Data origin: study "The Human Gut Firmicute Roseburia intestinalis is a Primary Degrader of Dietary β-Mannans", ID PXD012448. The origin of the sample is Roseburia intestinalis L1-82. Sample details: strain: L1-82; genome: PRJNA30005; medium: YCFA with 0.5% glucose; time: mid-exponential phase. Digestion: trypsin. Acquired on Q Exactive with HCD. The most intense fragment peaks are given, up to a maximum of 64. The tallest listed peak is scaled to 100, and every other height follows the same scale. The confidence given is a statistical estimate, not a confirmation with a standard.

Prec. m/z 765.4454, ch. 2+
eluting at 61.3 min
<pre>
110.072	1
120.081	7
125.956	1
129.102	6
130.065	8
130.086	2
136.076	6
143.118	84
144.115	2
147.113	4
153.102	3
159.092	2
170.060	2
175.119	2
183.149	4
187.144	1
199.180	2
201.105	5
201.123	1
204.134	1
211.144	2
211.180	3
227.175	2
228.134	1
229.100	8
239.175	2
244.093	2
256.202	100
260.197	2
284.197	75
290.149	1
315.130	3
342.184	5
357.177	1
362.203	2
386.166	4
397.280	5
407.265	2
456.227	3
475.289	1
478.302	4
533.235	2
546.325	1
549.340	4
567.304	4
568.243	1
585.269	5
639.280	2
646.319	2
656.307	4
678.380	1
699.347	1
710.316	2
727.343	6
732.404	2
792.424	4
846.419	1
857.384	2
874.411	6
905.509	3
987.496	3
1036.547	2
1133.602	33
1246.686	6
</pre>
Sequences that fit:
1. (cam)-ILIPMINEAAFIK, 0.70
Observed mass: 1528.876 Da
Fragment assignments: 120.081 = F immonium | 129.102 = y1-H2O | 130.086 = y1-NH3 | 143.118 = a1 | 147.113 = y1 | 183.149 = internal IP-CO | 199.180 = internal LI-CO | 201.105 = internal PM-CO | 211.144 = internal IP | 227.175 = internal LI | 228.134 = internal IN | 229.100 = internal PM | 244.093 = internal NE | 256.202 = a2 | 260.197 = y2 | 284.197 = b2 | 290.149 = internal AAF | 315.130 = internal NEA | 342.184 = internal IPM | 357.177 = internal INE | 386.166 = internal NEAA | 397.280 = b3 | 407.265 = y3 | 456.227 = internal PMIN | 478.302 = y4 | 549.340 = y5 | 567.304 = y10^2 | 585.269 = internal PMINE | 656.307 = internal PMINEA | 678.380 = y6 | 792.424 = y7 | 905.509 = y8 | 1036.547 = y9 | 1133.602 = y10 | 1246.686 = y11